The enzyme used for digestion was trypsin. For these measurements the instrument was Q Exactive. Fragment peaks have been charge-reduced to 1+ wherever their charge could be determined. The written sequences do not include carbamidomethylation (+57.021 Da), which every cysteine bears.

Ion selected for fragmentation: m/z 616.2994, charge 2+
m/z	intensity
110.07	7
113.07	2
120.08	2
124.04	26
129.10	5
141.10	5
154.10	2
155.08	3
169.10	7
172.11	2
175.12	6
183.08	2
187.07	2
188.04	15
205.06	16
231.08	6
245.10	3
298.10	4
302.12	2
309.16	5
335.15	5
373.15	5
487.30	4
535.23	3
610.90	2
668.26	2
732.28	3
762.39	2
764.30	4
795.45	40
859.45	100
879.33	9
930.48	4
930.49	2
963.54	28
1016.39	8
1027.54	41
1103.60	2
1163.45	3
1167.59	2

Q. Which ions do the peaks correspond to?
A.
ion	m/z
y1	175.12
y5	487.30
y7	762.39
y8	859.45
y9	930.48
y10	1027.54
b2	205.06
b3	302.12
b4	373.15
y8-CH4SO	795.45
y10-CH4SO	963.54
b4-CH4SO	309.16
internal-PA-CO	141.10
internal-PA	169.10
internal-M(+15.99)P	245.10

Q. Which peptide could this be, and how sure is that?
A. GM(+15.99)PAPM(+15.99)QGAALR - very strong, 99%

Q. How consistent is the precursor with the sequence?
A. The m/z should be 616.2997 in theory, so the error is -0.5 ppm.

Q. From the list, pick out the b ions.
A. b2, b3 and b4.

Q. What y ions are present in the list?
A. y1, y5, y7, y8, y9 and y10.